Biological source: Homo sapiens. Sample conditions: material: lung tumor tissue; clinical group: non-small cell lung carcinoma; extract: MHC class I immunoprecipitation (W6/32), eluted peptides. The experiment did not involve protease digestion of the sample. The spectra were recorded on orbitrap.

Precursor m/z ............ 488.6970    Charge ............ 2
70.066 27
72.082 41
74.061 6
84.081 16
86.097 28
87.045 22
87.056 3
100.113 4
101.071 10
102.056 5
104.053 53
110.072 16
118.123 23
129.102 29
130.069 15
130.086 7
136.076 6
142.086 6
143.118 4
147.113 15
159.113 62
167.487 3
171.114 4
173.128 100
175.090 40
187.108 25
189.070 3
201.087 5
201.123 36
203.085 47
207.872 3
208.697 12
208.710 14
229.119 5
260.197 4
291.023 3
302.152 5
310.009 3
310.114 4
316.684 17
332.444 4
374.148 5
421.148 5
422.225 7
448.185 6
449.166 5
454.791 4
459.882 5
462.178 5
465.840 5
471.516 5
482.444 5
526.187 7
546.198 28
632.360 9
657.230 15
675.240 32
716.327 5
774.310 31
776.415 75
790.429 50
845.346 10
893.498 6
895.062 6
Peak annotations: y3 374.148, y5 546.198, y6 675.240, y7 774.310, y8 845.346, b2 203.085, b3 302.152, y6-H2O 657.230, a2 175.090, int. GDH 310.114, immonium V 72.082, immonium E 102.056, immonium M 104.053, immonium H 110.072
Proposed peptide: MAVEGDHSM
P(correct): 0.99
PTMs: none; Calculated monoisotopic mass: 975.3790 Da; Matched intensity: 31%; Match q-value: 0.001; Taxon: Homo sapiens; Observed mass: 975.379 Da